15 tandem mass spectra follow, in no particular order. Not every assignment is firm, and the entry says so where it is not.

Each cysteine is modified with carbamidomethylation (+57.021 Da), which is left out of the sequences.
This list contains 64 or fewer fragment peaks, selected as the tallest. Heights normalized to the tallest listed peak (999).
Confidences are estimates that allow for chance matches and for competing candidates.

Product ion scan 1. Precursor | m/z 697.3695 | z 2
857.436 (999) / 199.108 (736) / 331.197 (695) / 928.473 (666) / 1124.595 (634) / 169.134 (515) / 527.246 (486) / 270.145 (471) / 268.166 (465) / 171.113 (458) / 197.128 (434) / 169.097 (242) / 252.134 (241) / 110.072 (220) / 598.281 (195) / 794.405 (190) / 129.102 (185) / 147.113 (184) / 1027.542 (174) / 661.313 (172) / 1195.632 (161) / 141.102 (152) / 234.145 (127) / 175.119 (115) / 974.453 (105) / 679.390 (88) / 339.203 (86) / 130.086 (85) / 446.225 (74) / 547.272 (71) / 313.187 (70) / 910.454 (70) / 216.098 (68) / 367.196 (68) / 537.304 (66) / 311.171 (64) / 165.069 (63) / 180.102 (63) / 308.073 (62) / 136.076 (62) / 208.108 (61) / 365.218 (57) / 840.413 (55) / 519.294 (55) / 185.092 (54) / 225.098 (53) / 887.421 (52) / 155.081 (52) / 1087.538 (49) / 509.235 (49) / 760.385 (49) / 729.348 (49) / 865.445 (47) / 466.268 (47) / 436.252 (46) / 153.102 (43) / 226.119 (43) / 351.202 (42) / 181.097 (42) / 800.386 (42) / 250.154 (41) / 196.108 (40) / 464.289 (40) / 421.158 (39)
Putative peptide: TPAPVAPVNTDPSK (very strong)
Interpreted peaks:
- 147.113: y1
- 234.145: y2
- 331.197: y3
- 446.225: y4
- 547.272: y5
- 661.313: y6
- 760.385: y7
- 857.436: y8
- 928.473: y9
- 1027.542: y10
- 1124.595: y11
- 1195.632: y12
- 199.108: b2
- 270.145: b3
- 367.196: b4
- 466.268: b5
- 537.304: b6
- 129.102: y1-H2O
- 130.086: y1-NH3
- 313.187: y3-H2O
- 840.413: y8-NH3
- 910.454: y9-H2O
- 181.097: b2-H2O
- 252.134: b3-H2O
- 519.294: b6-H2O
- 171.113: a2
- 339.203: a4
- 141.102: internal-PA-CO
- 169.097: internal-PA
- 169.134: internal-PV-CO
- 185.092: internal-PS
- 197.128: internal-PV
- 216.098: internal-NT
- 268.166: internal-APV
- 311.171: internal-PVN
- 365.218: internal-PAPV
- 436.252: internal-PAPVA
- 464.289: internal-PVAPV
- 527.246: internal-PVNTD

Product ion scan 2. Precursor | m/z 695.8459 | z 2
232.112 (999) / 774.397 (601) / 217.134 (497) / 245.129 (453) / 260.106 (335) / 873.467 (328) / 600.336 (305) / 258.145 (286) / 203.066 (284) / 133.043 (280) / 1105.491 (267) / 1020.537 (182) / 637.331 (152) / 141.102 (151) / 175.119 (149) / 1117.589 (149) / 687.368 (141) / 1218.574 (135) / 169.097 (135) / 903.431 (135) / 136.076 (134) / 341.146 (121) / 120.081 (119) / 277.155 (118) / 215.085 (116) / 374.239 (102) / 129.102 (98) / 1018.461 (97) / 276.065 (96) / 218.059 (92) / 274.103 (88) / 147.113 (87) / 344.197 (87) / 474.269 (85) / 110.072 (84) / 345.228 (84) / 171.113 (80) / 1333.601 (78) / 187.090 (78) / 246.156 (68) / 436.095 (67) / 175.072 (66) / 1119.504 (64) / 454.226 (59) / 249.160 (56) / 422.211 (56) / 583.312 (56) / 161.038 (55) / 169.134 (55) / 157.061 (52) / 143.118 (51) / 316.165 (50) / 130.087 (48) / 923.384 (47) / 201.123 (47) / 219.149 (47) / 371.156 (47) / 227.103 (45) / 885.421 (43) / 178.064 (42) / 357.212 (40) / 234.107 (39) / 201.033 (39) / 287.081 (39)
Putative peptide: SDAPFVSSPENLK (very strong)
Interpreted peaks:
- 147.113: y1
- 374.239: y3
- 600.336: y5
- 687.368: y6
- 774.397: y7
- 873.467: y8
- 1020.537: y9
- 1117.589: y10
- 203.066: b2
- 274.103: b3
- 371.156: b4
- 129.102: y1-H2O
- 130.087: y1-NH3
- 357.212: y3-NH3
- 583.312: y5-NH3
- 175.072: a2
- 316.165: internal-APF
- 341.146: internal-PEN
- 344.197: internal-PFV
- 454.226: internal-PENL
- 120.081: immonium F

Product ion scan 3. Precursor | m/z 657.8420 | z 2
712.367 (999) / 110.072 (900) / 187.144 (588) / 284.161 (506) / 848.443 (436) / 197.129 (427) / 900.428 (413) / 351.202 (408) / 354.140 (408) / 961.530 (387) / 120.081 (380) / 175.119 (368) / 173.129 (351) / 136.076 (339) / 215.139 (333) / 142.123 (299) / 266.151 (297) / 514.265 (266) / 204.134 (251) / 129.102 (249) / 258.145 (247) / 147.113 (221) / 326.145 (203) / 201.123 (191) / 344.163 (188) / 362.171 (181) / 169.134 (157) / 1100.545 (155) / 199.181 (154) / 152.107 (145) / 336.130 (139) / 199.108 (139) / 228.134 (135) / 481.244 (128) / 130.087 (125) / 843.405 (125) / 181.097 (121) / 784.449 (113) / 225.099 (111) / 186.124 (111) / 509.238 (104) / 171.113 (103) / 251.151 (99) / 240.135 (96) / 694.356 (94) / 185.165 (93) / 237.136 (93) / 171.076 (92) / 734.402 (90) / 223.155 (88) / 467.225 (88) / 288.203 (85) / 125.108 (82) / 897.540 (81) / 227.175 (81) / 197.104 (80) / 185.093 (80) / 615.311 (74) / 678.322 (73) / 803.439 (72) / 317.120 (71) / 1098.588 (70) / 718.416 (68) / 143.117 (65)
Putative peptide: LTSLGMPTYFGK (very strong)
Interpreted peaks:
- 147.113: y1
- 204.134: y2
- 351.202: y3
- 514.265: y4
- 615.311: y5
- 712.367: y6
- 843.405: y7
- 900.428: y8
- 1100.545: y10
- 215.139: b2
- 129.102: y1-H2O
- 130.087: y1-NH3
- 186.124: y2-H2O
- 694.356: y6-H2O
- 197.129: b2-H2O
- 284.161: b3-H2O
- 187.144: a2
- 143.117: internal-LG-CO
- 171.113: internal-LG
- 173.129: internal-SL-CO
- 181.097: internal-PT-H2O
- 199.108: internal-PT
- 201.123: internal-SL
- 240.135: internal-SLG-H2O
- 258.145: internal-SLG
- 344.163: internal-PTY-H2O
- 362.171: internal-PTY
- 509.238: internal-PTYF
- 120.081: immonium F
- 136.076: immonium Y

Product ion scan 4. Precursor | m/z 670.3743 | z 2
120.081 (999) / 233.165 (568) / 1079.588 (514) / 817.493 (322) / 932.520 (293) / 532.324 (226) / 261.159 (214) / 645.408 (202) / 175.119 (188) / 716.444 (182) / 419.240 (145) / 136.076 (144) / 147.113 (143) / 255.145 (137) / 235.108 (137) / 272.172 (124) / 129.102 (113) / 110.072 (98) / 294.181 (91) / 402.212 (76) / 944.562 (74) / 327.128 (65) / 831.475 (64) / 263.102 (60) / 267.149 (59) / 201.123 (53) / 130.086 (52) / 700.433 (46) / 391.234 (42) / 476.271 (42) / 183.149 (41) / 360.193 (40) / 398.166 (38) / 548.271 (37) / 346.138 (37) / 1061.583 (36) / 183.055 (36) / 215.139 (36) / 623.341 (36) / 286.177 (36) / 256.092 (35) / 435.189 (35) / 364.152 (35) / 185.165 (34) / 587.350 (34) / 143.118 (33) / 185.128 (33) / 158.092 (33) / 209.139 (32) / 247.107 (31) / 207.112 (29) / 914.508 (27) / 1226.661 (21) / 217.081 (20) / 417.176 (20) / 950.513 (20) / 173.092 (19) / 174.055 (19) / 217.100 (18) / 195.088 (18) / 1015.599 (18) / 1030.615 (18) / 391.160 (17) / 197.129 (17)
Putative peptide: LFFDTAIIFPR (weak); LFFDTAILFPR (weak)
Interpreted peaks (top candidate):
- 175.119: y1
- 272.172: y2
- 419.240: y3
- 532.324: y4
- 645.408: y5
- 716.444: y6
- 817.493: y7
- 932.520: y8
- 1079.588: y9
- 1226.661: y10
- 261.159: b2
- 158.092: y1-NH3
- 255.145: y2-NH3
- 402.212: y3-NH3
- 914.508: y8-H2O
- 1061.583: y9-H2O
- 233.165: a2
- 173.092: internal-TA
- 185.128: internal-AI
- 217.081: internal-DT
- 235.108: internal-FD-CO
- 263.102: internal-FD
- 286.177: internal-TAI
- 346.138: internal-FDT-H2O
- 364.152: internal-FDT
- 435.189: internal-FDTA
- 120.081: immonium F

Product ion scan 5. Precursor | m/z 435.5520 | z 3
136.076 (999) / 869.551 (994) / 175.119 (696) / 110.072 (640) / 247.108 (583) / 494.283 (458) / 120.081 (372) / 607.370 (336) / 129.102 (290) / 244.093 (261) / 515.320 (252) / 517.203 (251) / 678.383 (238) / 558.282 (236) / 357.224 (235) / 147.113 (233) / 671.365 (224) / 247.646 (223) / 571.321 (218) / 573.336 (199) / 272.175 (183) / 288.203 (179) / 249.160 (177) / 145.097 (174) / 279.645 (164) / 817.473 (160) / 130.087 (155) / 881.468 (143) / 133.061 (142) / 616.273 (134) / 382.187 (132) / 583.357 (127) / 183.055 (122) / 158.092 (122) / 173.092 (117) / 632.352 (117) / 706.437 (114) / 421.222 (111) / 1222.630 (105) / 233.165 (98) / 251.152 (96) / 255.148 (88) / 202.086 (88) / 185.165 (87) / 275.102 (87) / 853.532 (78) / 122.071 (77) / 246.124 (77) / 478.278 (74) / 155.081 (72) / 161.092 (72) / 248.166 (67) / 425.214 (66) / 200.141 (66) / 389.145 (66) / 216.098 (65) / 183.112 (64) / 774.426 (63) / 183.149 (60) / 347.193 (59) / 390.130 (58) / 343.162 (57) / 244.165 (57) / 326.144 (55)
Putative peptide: QYDQVLHM(ox)VR (strong)
Interpreted peaks:
- 175.119: y1
- 421.222: y3
- 558.282: y4
- 279.645: y4^2
- 671.365: y5
- 158.092: y1-NH3
- 357.224: y3-CH4SO
- 494.283: y4-CH4SO
- 247.646: y4-CH4SO^2
- 607.370: y5-CH4SO
- 706.437: y6-CH4SO
- 881.468: y7-NH3
- 275.102: b2-NH3
- 389.145: b3-H2O
- 390.130: b3-NH3
- 517.203: b4-H2O
- 616.273: b5-H2O
- 343.162: internal-DQV
- 478.278: internal-QVLH
- 110.072: immonium H
- 136.076: immonium Y

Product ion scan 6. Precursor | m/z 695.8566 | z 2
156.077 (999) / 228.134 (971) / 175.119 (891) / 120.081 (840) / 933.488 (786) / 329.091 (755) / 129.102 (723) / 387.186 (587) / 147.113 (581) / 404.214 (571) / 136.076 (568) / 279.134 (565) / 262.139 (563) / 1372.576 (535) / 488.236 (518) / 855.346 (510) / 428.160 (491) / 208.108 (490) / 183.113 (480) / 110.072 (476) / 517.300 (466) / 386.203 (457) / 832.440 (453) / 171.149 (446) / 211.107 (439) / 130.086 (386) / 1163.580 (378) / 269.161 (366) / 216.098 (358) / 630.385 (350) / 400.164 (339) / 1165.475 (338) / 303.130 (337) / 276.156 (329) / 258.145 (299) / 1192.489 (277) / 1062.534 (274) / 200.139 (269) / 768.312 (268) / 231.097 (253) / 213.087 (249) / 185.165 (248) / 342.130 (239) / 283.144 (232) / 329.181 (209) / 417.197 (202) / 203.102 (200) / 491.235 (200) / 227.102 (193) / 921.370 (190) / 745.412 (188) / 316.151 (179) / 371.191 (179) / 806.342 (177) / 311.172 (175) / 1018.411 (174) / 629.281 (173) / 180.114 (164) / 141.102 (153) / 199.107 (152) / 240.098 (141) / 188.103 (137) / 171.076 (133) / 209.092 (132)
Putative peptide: INTETSDLIQEK (very strong)
Interpreted peaks:
- 147.113: y1
- 276.156: y2
- 404.214: y3
- 517.300: y4
- 630.385: y5
- 745.412: y6
- 832.440: y7
- 933.488: y8
- 1062.534: y9
- 1163.580: y10
- 228.134: b2
- 329.181: b3
- 129.102: y1-H2O
- 130.086: y1-NH3
- 258.145: y2-H2O
- 386.203: y3-H2O
- 387.186: y3-NH3
- 211.107: b2-NH3
- 311.172: b3-H2O
- 629.281: b6-NH3
- 200.139: a2
- 316.151: internal-SDL
- 371.191: internal-IQE
- 417.197: internal-TSDL

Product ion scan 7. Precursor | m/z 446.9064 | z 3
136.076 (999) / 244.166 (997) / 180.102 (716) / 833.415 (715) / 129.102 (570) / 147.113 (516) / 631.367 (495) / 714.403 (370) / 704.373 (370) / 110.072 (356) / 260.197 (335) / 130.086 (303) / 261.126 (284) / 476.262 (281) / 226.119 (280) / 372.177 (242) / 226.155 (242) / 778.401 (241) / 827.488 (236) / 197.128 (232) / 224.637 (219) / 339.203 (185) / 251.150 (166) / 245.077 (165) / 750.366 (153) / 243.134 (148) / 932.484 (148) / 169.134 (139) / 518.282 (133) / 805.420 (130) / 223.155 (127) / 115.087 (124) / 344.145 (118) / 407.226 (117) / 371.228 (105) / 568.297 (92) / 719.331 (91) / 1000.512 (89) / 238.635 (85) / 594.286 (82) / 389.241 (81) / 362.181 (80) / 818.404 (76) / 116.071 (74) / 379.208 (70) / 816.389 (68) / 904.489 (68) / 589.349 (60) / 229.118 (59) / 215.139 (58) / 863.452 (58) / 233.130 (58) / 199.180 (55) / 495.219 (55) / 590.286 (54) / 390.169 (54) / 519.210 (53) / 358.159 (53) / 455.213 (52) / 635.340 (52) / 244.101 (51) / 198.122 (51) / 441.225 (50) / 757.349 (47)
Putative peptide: PQLHIDEVYPK (very strong)
Interpreted peaks:
- 147.113: y1
- 244.166: y2
- 407.226: y3
- 635.340: y5
- 750.366: y6
- 863.452: y7
- 1000.512: y8
- 226.119: b2
- 339.203: b3
- 476.262: b4
- 238.635: b4^2
- 589.349: b5
- 704.373: b6
- 833.415: b7
- 932.484: b8
- 129.102: y1-H2O
- 130.086: y1-NH3
- 226.155: y2-H2O
- 816.389: b7-NH3
- 198.122: a2
- 805.420: a7
- 904.489: a8
- 223.155: internal-LH-CO
- 229.118: internal-ID
- 245.077: internal-DE
- 251.150: internal-LH
- 344.145: internal-DEV
- 358.159: internal-IDE
- 379.208: internal-QLH
- 495.219: internal-HIDE
- 110.072: immonium H
- 136.076: immonium Y

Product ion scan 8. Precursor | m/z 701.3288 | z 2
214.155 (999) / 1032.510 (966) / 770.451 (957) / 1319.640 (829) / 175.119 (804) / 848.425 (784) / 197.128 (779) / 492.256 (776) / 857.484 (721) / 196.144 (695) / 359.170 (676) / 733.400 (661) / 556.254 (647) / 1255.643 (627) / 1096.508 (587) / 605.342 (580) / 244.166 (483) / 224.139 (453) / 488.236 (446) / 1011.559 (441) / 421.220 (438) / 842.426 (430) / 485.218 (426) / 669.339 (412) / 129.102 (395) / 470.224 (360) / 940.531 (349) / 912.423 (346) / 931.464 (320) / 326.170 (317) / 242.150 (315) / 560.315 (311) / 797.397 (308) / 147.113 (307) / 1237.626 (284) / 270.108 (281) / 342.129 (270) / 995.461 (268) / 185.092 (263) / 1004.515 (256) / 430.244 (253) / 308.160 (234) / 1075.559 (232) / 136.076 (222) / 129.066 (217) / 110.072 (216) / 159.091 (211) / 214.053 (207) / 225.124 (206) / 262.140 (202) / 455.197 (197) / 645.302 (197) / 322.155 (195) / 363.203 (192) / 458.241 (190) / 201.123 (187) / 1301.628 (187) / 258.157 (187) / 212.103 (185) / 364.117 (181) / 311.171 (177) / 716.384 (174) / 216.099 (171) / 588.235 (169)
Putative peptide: QLTM(ox)DQLAYM(ox)R (very strong)
Interpreted peaks:
- 175.119: y1
- 322.155: y2
- 485.218: y3
- 556.254: y4
- 669.339: y5
- 797.397: y6
- 912.423: y7
- 242.150: b2
- 258.157: y2-CH4SO
- 421.220: y3-CH4SO
- 492.256: y4-CH4SO
- 605.342: y5-CH4SO
- 733.400: y6-CH4SO
- 848.425: y7-CH4SO
- 995.461: y8-CH4SO
- 1096.508: y9-CH4SO
- 224.139: b2-H2O
- 225.124: b2-NH3
- 326.170: b3-NH3
- 588.235: b5-NH3
- 214.155: a2
- 364.117: internal-TM(ox)D
- 136.076: immonium Y

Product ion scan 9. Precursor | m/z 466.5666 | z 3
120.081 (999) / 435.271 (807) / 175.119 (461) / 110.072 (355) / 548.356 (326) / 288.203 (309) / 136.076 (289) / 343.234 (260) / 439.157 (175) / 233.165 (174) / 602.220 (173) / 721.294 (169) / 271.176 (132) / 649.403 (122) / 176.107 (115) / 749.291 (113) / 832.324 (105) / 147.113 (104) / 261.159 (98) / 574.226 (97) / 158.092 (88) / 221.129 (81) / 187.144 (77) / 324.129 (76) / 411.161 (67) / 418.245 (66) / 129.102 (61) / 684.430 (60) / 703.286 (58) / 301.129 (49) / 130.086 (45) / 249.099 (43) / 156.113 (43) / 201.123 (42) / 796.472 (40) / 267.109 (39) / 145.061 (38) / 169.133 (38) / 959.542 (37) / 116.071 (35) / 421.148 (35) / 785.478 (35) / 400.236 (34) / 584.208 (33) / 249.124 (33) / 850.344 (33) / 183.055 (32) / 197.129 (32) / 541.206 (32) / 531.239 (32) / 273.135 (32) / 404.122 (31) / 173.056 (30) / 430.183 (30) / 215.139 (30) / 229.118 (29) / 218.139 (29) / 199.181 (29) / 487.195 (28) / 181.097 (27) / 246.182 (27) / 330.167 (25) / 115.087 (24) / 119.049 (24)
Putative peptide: DGEHYFTLFLR (very strong)
Interpreted peaks:
- 175.119: y1
- 288.203: y2
- 435.271: y3
- 218.139: y3^2
- 548.356: y4
- 649.403: y5
- 796.472: y6
- 959.542: y7
- 173.056: b2
- 439.157: b4
- 602.220: b5
- 749.291: b6
- 850.344: b7
- 158.092: y1-NH3
- 271.176: y2-NH3
- 418.245: y3-NH3
- 421.148: b4-H2O
- 584.208: b5-H2O
- 832.324: b7-H2O
- 145.061: a2
- 411.161: a4
- 574.226: a5
- 721.294: a6
- 187.144: internal-TL-CO
- 197.129: internal-TL-H2O
- 215.139: internal-TL
- 221.129: internal-FT-CO
- 233.165: internal-LF-CO
- 249.099: internal-EH-H2O
- 249.124: internal-FT
- 261.159: internal-LF
- 267.109: internal-EH
- 273.135: internal-HY-CO
- 301.129: internal-HY
- 324.129: internal-GEH
- 487.195: internal-GEHY
- 110.072: immonium H
- 120.081: immonium F
- 136.076: immonium Y

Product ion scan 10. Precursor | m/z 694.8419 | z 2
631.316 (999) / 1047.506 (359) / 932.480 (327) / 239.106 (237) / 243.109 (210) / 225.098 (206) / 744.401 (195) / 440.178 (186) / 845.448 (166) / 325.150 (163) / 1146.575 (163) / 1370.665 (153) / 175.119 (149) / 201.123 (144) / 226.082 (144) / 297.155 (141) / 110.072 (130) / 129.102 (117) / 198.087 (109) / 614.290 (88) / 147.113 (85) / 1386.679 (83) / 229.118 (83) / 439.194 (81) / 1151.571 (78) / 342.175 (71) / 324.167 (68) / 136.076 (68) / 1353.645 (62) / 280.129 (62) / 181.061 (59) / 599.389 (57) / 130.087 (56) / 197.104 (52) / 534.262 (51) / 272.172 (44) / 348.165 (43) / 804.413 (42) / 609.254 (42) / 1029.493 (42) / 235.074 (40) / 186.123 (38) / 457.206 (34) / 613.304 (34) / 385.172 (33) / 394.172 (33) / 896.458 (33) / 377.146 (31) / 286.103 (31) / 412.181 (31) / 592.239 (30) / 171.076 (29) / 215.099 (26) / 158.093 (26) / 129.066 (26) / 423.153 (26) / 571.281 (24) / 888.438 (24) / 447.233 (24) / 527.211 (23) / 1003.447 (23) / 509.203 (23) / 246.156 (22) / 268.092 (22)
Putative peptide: QNVDSTLPSSNAR (very strong)
Interpreted peaks:
- 175.119: y1
- 246.156: y2
- 447.233: y4
- 534.262: y5
- 631.316: y6
- 744.401: y7
- 845.448: y8
- 932.480: y9
- 1047.506: y10
- 1146.575: y11
- 243.109: b2
- 342.175: b3
- 457.206: b4
- 1029.493: b10
- 158.093: y1-NH3
- 613.304: y6-H2O
- 614.290: y6-NH3
- 225.098: b2-H2O
- 226.082: b2-NH3
- 324.167: b3-H2O
- 325.150: b3-NH3
- 439.194: b4-H2O
- 440.178: b4-NH3
- 527.211: b5-NH3

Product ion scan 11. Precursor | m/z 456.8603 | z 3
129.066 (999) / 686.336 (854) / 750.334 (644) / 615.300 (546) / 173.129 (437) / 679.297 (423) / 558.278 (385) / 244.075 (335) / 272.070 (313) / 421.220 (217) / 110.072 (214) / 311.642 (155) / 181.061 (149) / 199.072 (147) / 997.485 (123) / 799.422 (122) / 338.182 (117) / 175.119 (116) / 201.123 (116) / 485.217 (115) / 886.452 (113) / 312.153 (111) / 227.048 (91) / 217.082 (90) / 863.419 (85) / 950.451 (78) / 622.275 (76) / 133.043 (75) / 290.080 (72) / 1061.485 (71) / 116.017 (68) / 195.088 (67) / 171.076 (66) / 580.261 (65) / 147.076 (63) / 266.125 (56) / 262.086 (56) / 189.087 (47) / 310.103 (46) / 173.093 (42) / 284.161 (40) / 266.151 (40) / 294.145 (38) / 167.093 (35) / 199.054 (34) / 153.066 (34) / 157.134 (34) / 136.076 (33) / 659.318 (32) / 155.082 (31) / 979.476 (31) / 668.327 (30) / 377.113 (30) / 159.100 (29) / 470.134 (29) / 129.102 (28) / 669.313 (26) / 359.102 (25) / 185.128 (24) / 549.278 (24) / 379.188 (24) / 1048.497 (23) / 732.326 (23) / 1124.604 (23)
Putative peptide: ECESIAGHM(ox)YR (very strong)
Interpreted peaks:
- 175.119: y1
- 338.182: y2
- 485.217: y3
- 622.275: y4
- 311.642: y4^2
- 679.297: y5
- 750.334: y6
- 863.419: y7
- 950.451: y8
- 290.080: b2
- 421.220: y3-CH4SO
- 558.278: y4-CH4SO
- 615.300: y5-CH4SO
- 686.336: y6-CH4SO
- 799.422: y7-CH4SO
- 886.452: y8-CH4SO
- 1061.485: y9-H2O
- 272.070: b2-H2O
- 262.086: a2
- 266.125: internal-AGH
- 359.102: internal-CES-H2O
- 377.113: internal-CES
- 110.072: immonium H
- 133.043: immonium C(cam)
- 136.076: immonium Y

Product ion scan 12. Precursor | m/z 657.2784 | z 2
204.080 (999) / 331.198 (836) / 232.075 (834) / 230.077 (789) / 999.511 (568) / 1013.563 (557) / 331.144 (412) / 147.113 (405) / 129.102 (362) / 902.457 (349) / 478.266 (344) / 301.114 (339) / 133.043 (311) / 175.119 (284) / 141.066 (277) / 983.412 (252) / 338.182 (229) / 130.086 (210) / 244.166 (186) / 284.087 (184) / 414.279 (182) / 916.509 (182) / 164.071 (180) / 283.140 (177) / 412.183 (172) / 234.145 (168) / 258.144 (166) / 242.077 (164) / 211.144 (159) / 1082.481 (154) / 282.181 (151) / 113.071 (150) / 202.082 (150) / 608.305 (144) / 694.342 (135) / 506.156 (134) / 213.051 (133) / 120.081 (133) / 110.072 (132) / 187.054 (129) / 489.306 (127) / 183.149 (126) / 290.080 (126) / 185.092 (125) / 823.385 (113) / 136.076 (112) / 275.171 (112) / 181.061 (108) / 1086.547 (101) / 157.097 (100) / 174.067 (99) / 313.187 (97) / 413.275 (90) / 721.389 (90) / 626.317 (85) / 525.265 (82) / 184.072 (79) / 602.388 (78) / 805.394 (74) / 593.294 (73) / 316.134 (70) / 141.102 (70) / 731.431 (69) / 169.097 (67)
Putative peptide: CAVCETDFPSK (very strong)
Interpreted peaks:
- 147.113: y1
- 234.145: y2
- 331.198: y3
- 478.266: y4
- 593.294: y5
- 694.342: y6
- 823.385: y7
- 983.412: y8
- 1082.481: y9
- 232.075: b2
- 331.144: b3
- 129.102: y1-H2O
- 130.086: y1-NH3
- 313.187: y3-H2O
- 133.043: a1
- 204.080: a2
- 506.156: internal-CETD
- 120.081: immonium F

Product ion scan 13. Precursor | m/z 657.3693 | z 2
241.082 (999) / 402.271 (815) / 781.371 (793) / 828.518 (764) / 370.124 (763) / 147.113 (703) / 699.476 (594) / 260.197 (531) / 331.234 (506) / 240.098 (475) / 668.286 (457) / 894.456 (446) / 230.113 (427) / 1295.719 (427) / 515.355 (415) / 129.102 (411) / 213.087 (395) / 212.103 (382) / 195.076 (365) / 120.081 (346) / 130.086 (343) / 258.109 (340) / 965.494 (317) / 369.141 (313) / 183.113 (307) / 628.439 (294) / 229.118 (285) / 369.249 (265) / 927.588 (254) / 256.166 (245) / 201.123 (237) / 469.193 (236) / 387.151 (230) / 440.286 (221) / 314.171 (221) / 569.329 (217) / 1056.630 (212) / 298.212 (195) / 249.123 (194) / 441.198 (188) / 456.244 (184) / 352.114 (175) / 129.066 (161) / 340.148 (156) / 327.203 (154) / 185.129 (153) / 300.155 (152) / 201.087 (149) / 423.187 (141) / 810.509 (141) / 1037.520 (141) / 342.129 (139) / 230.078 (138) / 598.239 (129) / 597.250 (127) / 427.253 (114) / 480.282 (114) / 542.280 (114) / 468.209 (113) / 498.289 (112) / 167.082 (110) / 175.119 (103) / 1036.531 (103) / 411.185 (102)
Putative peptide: QEEVEALIAALK (very strong)
Interpreted peaks:
- 147.113: y1
- 260.197: y2
- 331.234: y3
- 402.271: y4
- 515.355: y5
- 628.439: y6
- 699.476: y7
- 828.518: y8
- 927.588: y9
- 1056.630: y10
- 258.109: b2
- 387.151: b3
- 129.102: y1-H2O
- 130.086: y1-NH3
- 810.509: y8-H2O
- 240.098: b2-H2O
- 241.082: b2-NH3
- 369.141: b3-H2O
- 370.124: b3-NH3
- 468.209: b4-H2O
- 469.193: b4-NH3
- 597.250: b5-H2O
- 598.239: b5-NH3
- 668.286: b6-H2O
- 781.371: b7-H2O
- 894.456: b8-H2O
- 965.494: b9-H2O
- 1036.531: b10-H2O
- 1037.520: b10-NH3
- 230.113: a2
- 185.129: internal-AL
- 201.087: internal-EA
- 201.123: internal-EV-CO
- 229.118: internal-EV
- 256.166: internal-IAA
- 298.212: internal-ALI
- 300.155: internal-VEA
- 314.171: internal-EAL
- 369.249: internal-ALIA
- 427.253: internal-EALI

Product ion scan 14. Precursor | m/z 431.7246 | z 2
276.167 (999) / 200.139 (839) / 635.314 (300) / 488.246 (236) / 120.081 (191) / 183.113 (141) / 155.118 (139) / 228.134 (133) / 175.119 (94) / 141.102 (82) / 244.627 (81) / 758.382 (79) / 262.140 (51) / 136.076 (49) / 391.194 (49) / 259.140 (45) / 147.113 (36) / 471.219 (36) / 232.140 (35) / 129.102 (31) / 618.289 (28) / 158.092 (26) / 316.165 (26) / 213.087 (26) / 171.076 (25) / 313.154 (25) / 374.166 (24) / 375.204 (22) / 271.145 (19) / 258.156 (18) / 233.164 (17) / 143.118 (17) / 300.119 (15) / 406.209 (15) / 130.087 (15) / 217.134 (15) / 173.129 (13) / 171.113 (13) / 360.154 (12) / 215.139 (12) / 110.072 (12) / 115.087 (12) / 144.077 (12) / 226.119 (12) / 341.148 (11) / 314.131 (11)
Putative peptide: NIFPDTR (very strong)
Interpreted peaks:
- 175.119: y1
- 276.167: y2
- 391.194: y3
- 488.246: y4
- 244.627: y4^2
- 635.314: y5
- 228.134: b2
- 375.204: b3
- 158.092: y1-NH3
- 258.156: y2-H2O
- 259.140: y2-NH3
- 374.166: y3-NH3
- 471.219: y4-NH3
- 618.289: y5-NH3
- 200.139: a2
- 213.087: internal-PD
- 360.154: internal-FPD
- 120.081: immonium F

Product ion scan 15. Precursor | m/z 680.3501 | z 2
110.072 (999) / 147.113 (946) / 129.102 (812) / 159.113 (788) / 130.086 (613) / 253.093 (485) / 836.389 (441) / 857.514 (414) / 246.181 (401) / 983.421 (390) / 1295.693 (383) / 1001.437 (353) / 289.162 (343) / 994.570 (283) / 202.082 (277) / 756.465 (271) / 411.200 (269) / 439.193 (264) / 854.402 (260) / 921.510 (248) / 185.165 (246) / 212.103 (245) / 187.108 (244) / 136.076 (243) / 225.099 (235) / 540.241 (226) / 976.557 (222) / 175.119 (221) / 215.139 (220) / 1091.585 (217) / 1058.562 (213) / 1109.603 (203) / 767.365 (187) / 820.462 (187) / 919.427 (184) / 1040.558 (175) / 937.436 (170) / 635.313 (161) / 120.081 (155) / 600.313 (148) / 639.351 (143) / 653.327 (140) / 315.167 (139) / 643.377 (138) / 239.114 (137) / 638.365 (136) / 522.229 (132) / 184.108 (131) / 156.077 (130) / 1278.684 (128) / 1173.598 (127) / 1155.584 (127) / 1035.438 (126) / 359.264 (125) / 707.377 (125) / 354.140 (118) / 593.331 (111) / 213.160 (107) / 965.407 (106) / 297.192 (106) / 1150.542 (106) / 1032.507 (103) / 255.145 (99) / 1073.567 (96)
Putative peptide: SVDHTLNSM(ox)LVK (very strong)
Interpreted peaks:
- 147.113: y1
- 246.181: y2
- 359.264: y3
- 593.331: y5
- 707.377: y6
- 820.462: y7
- 921.510: y8
- 1058.562: y9
- 1173.598: y10
- 187.108: b2
- 439.193: b4
- 540.241: b5
- 653.327: b6
- 767.365: b7
- 854.402: b8
- 1001.437: b9
- 129.102: y1-H2O
- 130.086: y1-NH3
- 643.377: y6-CH4SO
- 756.465: y7-CH4SO
- 857.514: y8-CH4SO
- 994.570: y9-CH4SO
- 1040.558: y9-H2O
- 1109.603: y10-CH4SO
- 1155.584: y10-H2O
- 522.229: b5-H2O
- 635.313: b6-H2O
- 836.389: b8-H2O
- 937.436: b9-CH4SO
- 983.421: b9-H2O
- 159.113: a2
- 411.200: a4
- 185.165: internal-LV-CO
- 202.082: internal-NS
- 213.160: internal-LV
- 215.139: internal-TL
- 225.099: internal-DH-CO
- 239.114: internal-HT
- 253.093: internal-DH
- 315.167: internal-LNS
- 354.140: internal-DHT
- 110.072: immonium H

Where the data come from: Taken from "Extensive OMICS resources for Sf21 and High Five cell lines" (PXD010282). The study covers Spodoptera frugiperda and Trichoplusia ni. Digestion enzyme: trypsin. Multiply charged fragments may be listed at their singly charged m/z, since the data were charge-deconvoluted.